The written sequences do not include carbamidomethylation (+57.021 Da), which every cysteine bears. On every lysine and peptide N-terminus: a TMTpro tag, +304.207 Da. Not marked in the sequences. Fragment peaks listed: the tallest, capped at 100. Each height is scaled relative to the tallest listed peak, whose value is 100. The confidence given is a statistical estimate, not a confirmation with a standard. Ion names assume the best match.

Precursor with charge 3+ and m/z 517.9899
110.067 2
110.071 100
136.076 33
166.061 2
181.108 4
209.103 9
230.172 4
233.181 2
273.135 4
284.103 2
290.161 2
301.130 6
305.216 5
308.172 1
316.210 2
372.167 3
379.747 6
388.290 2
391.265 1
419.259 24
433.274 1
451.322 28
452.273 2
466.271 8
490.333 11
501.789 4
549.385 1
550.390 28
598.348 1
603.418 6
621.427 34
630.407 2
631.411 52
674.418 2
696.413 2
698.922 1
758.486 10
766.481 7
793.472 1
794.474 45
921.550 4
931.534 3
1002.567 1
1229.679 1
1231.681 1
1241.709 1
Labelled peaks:
110.071	imm. H
136.076	imm. Y
181.108	internal HA-CO
209.103	internal HA
273.135	internal YH-CO
301.130	internal YH
305.216	intact tag
308.172	internal HAV
372.167	internal YHA
379.747	y4^2+
391.265	a1
419.259	b1
451.322	y1
466.271	b5^2+
490.333	a2
501.789	b6^2+
550.390	y2
603.418	a3
621.427	y3
631.411	b3
758.486	y4
766.481	a4
794.474	b4
921.550	y5
931.534	b5
1002.567	b6
What it could be:
#1 NVIYHAVK (0.99)
Mods: only the fixed ones | Mass error: +3.1 ppm | Matched intensity: 93% | Bonds covered: 6 of 7 | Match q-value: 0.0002 | Protein: Lysine-specific demethylase 3A (KDM3A, Q9Y4C1) | Protein's organism: Homo sapiens | Neutral mass: 1550.948 Da

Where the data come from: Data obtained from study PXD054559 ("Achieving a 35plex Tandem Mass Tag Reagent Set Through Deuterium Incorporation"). Species sampled: Homo sapiens. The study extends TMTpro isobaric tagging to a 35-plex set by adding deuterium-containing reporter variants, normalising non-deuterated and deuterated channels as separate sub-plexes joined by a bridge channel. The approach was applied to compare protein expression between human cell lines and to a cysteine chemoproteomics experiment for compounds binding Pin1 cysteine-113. Experimental condition: material: cells. Enzyme: trypsin. The experiment used HCD for fragmentation.